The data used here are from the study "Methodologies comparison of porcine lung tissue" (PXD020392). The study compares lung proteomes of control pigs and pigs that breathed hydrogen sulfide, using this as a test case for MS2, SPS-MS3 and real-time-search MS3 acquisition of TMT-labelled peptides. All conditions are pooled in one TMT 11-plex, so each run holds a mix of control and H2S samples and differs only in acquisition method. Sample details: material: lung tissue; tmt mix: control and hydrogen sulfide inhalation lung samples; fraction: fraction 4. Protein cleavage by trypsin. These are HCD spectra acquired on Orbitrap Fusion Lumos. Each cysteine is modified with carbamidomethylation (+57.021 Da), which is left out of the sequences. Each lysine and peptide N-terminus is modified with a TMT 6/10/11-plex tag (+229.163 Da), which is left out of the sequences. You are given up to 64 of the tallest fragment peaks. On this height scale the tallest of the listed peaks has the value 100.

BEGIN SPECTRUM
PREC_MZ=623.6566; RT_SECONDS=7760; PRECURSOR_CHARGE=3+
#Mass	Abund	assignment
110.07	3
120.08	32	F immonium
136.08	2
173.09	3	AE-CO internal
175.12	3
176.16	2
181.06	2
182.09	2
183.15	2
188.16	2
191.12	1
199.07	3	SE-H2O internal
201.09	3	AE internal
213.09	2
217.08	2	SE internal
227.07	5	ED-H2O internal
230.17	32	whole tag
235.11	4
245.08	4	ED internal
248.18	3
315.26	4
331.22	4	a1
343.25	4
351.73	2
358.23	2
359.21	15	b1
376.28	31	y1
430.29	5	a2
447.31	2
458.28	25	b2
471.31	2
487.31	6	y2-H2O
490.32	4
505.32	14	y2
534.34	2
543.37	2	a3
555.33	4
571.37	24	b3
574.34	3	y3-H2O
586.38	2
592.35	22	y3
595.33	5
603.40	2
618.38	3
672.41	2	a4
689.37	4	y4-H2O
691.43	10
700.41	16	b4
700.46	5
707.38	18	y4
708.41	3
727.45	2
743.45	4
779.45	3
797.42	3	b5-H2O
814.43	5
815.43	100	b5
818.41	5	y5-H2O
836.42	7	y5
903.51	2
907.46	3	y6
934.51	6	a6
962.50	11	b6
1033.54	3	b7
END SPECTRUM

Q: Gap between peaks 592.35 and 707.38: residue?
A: The interval measures 115.03 and matches aspartate (D), residue mass 115.03.

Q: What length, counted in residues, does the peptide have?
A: The peptide is 12 residues long.

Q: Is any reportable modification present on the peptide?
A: None to report.

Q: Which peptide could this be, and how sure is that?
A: EVLEDFAEDSEK (prob. 99%)

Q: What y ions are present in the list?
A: y1, y2, y3, y4, y5 and y6.

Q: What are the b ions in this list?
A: b1, b2, b3, b4, b5, b6 and b7.

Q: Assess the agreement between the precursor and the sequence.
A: The calculated m/z is 623.6558, so the error is +1.2 ppm.

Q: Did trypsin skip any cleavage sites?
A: Zero missed sites.